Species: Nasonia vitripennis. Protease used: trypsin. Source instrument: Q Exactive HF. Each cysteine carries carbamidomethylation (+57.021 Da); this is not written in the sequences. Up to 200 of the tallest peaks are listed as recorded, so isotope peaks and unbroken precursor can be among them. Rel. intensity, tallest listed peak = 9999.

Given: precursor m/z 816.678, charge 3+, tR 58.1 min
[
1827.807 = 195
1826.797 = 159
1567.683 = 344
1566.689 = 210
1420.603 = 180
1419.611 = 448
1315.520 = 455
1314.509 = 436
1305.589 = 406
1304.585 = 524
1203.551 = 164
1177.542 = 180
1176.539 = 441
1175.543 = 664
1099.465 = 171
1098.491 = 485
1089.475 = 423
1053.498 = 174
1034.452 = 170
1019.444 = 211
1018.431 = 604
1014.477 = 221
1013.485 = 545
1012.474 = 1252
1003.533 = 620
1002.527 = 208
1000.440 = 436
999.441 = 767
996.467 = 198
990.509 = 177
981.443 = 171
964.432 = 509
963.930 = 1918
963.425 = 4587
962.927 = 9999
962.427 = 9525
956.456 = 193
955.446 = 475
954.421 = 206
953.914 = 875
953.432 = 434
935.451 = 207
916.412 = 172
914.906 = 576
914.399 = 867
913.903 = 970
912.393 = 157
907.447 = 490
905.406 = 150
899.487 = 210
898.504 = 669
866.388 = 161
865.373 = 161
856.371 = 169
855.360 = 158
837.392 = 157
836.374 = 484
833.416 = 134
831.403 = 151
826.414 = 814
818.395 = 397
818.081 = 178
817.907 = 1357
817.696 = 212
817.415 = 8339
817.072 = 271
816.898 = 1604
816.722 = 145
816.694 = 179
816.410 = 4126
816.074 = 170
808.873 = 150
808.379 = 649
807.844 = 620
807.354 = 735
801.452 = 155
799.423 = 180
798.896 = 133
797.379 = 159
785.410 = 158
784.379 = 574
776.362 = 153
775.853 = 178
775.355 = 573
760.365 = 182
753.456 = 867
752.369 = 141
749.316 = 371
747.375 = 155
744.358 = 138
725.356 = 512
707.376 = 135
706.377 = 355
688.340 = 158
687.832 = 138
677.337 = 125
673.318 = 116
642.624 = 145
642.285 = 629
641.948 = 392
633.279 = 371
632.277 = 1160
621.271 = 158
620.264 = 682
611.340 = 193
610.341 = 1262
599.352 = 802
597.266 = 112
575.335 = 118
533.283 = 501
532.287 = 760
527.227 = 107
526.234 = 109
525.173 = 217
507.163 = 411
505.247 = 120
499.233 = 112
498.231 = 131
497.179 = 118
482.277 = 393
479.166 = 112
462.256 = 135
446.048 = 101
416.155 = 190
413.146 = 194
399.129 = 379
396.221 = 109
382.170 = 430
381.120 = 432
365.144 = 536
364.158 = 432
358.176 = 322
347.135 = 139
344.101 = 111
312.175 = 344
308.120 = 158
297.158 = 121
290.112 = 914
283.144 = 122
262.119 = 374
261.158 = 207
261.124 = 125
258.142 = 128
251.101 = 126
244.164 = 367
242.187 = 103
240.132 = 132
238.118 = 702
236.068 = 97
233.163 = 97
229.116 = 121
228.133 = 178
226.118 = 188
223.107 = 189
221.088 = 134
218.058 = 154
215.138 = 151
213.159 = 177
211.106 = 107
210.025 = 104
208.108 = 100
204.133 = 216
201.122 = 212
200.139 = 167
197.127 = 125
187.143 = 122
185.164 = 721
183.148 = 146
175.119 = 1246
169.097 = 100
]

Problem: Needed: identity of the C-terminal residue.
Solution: Arginine, symbol R.

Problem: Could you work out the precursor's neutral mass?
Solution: Using (m/z − 1.00728) × 3, the mass is 2447.012 Da.

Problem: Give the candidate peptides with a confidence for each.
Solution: GSYGCPPYFDEYGETDQGLHR
Conf.: 0.99
Close rivals: none found

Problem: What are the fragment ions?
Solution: 175.119 y1+, 218.058 int(GC), 223.107 int(SY-CO), 251.101 int(SY), 261.124 int(PY), 290.112 b3-H2O+, 297.158 y5-NH3++, 308.120 b3+, 312.175 y2+, 347.135 b4-H2O+, 358.176 int(PPY), 365.144 b4+, 381.120 int(YGC), 482.277 y4+, 497.179 a5+, 498.231 y9-NH3++, 507.163 b5-H2O+, 525.173 b5+, 610.341 y5+, 611.340 y5+ iso1, 725.356 y6+, 749.316 int(PPYFDE), 826.414 y7+, 856.371 y14-H2O++, 865.373 y14++, 913.903 y15++, 914.399 y15++ iso1, 914.906 y15++ iso2, 953.432 y16-H2O++, 953.914 y16-NH3++, 954.421 y16-NH3++ iso1, 955.446 y8+, 956.456 y8+ iso1, 962.427 y16++, 962.927 y16++ iso1, 963.425 y16++ iso2, 963.930 y16++ iso3, 1012.474 y9+, 1013.485 y9+ iso1, 1175.543 y10+, 1176.539 y10+ iso1, 1177.542 y10+ iso2, 1304.585 y11+, 1305.589 y11+ iso1, 1419.611 y12+, 1420.603 y12+ iso1, 1566.689 y13+, 1567.683 y13+ iso1, 1826.797 y15+, 1827.807 y15+ iso1

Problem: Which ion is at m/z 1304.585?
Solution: Peak at m/z 1304.585, assigned y11+: the last 11 residues (EYGETDQGLHR), charge 1+.

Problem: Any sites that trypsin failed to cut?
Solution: None present.

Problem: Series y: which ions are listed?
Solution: y1, y2, y4, y5, y6, y7, y8, y9, y10, y11, y12, y13, y14, y15 and y16.